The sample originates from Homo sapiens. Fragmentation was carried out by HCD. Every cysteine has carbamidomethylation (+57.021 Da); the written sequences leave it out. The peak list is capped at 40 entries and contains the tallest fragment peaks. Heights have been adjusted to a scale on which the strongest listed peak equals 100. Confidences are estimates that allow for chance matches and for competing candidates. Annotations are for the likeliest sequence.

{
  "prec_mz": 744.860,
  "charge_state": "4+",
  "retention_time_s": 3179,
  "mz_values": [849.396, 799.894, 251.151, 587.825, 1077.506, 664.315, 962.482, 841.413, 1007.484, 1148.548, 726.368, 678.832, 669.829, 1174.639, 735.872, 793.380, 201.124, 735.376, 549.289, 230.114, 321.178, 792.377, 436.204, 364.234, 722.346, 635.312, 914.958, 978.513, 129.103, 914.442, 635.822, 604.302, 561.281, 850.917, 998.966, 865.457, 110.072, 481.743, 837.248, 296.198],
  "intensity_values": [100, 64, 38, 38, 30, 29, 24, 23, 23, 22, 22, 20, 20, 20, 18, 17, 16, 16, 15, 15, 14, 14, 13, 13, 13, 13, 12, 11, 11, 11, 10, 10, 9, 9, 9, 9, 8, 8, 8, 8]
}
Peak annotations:
- 321.178: y(3)
- 436.204: y(4)
- 549.289: y(5)
- 664.315: y(6)
- 792.377: y(7)
- 849.396: y(8)
- 962.482: y(9)
- 481.743: y(9) 2+
- 1077.506: y(10)
- 1148.548: y(11)
- 251.151: b(2)
- 364.234: b(3)
- 722.346: b(6)
- 793.380: b(7)
- 635.312: b(11) 2+
- 678.832: b(12) 2+
- 735.376: b(13) 2+
- 799.894: b(14) 2+
- 914.442: b(16) 2+
- 1007.484: b(18) 2+
- 129.103: y(1)-H2O
- 669.829: b(12)-H2O 2+
- 726.368: b(13)-H2O 2+
- 841.413: b(15)-H2O 2+
- 998.966: b(18)-NH3 2+
- 201.124: int SL
- 230.114: int TQ
- 110.072: immonium H
- 735.872: b(13) 2+ iso1
Possible identities:
1. LHLENDAPHLESLETQADLGQDLDSSK as its M+1 isotope - high
Molecular formula: C125H199N35O49
Intensity explained: 82%
Cleavages seen: 17 of 26
Source protein: Proteoglycan 3 (PRG3, Q9Y2Y8)
Organism: Homo sapiens
Measured neutral mass: 2975.411 Da (M+1 peak)
Order taken from the database: L1-H2, E4-D6, P8-E11, T15-Q16, S25-K27